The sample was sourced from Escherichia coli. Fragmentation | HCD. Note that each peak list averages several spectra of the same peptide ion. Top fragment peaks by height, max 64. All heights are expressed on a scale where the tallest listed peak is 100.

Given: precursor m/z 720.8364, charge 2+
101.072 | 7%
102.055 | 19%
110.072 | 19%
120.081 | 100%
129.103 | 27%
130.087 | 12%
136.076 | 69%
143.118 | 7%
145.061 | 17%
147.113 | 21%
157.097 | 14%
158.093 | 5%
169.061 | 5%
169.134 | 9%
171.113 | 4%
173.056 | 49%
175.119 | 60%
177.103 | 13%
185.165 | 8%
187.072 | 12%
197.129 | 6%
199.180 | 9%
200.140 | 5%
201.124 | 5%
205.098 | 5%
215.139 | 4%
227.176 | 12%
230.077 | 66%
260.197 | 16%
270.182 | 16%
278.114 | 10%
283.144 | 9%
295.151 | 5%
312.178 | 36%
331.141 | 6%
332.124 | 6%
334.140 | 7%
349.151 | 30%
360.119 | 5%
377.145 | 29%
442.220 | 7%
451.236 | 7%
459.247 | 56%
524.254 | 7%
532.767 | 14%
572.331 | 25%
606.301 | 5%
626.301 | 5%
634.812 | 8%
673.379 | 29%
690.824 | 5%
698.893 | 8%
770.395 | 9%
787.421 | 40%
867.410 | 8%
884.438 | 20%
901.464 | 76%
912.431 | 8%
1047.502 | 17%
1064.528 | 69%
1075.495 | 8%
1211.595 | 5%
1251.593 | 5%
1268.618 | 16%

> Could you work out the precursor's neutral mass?
That works out to 1439.658 Da: (m/z − 1.00728) × 2.

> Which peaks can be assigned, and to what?
175.119 -> y(1), 312.178 -> y(2), 459.247 -> y(3), 572.331 -> y(4), 673.379 -> y(5), 787.421 -> y(6), 901.464 -> y(7), 451.236 -> y(7)(2+), 1064.528 -> y(8), 532.767 -> y(8)(2+), 1211.595 -> y(9), 606.301 -> y(9)(2+), 1268.618 -> y(10), 634.812 -> y(10)(2+), 173.056 -> b(1), 230.077 -> b(2), 377.145 -> b(3), 158.093 -> y(1)-NH3, 295.151 -> y(2)-NH3, 442.220 -> y(3)-NH3, 770.395 -> y(6)-NH3, 884.438 -> y(7)-NH3, 1047.502 -> y(8)-NH3, 524.254 -> y(8)-NH3(2+), 1251.593 -> y(10)-NH3, 626.301 -> y(10)-NH3(2+), 145.061 -> a(1), 349.151 -> a(3), 177.103 -> int(GF-CO), 197.129 -> int(TI-H2O), 205.098 -> int(GF), 215.139 -> int(TI), 278.114 -> int(YN), 102.055 -> imm E, 110.072 -> imm H, 120.081 -> imm F, 136.076 -> imm Y

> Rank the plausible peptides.
[Carbamyl]-EGFYNNTIFHR (very high, 99%)

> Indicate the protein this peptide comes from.
Peptidyl-prolyl cis-trans isomerase B (ppiB, P23869), residues 33 to 43.

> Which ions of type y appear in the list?
y1, y2, y3, y4, y5, y6, y7, y8, y9 and y10.

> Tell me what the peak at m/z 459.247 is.
Identity of m/z 459.247: y(3) - the last 3 residues (FHR), charge 1+.

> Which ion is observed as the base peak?
The peak at m/z 120.081 is the ion imm F, which here means the immonium ion of phenylalanine.